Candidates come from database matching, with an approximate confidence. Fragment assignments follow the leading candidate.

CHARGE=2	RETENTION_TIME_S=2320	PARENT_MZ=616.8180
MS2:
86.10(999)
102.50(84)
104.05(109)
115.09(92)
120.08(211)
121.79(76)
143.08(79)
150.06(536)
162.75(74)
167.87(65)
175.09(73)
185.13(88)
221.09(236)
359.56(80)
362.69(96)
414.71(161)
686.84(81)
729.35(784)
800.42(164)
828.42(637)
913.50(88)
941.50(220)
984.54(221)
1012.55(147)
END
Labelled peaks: 150.06: y1 +M, 221.09: y2 +A, 729.35: b6, 828.42: b7 +V, 414.71: b7^2, 941.50: b8 +L, 1012.55: b9 +A, 800.42: a7, 913.50: a8, 984.54: a9, 115.09: int. AA-CO, 143.08: int. AA, 185.13: int. LA, 86.10: imm. L/I, 104.05: imm. M
Leading candidate: REELSNVLAAM [0.99]
Modifications: none | Formula: C51H89N15O18S | Calculated mass: 1231.6231 Da | Share of listed intensity explained: 84% | Bond coverage: 5 of 10 | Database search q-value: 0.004 | Source protein: Large ribosomal subunit protein eL36 (RPL36, Q9Y3U8) | Position in protein: 87-97 | Organism: Homo sapiens | Observed mass: 1231.621 Da | Residues the ladder does not order: R1-N6

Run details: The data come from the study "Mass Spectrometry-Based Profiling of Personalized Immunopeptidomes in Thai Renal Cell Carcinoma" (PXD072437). The biological material was derived from Homo sapiens. No protease was used to prepare these peptides. Which instrument? Q Exactive HF.